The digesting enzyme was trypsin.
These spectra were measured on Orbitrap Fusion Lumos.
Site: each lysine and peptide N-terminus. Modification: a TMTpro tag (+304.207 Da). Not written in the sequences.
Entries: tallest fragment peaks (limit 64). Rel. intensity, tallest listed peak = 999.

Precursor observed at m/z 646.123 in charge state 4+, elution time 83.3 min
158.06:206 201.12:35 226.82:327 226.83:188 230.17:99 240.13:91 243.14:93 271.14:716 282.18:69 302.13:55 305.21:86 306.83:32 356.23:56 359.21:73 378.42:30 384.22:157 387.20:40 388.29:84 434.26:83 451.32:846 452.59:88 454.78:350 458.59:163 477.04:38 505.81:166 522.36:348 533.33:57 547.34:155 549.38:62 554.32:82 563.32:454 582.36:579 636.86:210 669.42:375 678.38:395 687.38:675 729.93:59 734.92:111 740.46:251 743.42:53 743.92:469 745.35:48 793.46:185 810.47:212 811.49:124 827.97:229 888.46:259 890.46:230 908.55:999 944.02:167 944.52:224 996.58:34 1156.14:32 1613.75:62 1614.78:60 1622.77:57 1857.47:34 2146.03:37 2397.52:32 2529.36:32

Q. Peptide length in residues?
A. Residue count: 15.

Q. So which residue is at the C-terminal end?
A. K (lysine).

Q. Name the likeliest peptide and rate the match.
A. ESGKDFTLVSVDLMK
Estimated confidence: 0.99

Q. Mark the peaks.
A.
internal-SVD	302.13
tag ion	305.21
b1	434.26
y1	451.32
b4(2+)	505.81
b5-H2O(2+)	554.32
b5(2+)	563.32
y2	582.36
b6(2+)	636.86
b7-H2O(2+)	678.38
b7(2+)	687.38
b8-H2O(2+)	734.92
b8(2+)	743.92
b9(2+)	793.46
y4	810.47
b10-H2O(2+)	827.97
b12(2+)	944.02
b12(2+) iso1	944.52
y6	996.58

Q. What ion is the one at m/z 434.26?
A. m/z 434.26 represents b1, namely the first residue (E), charge 1+.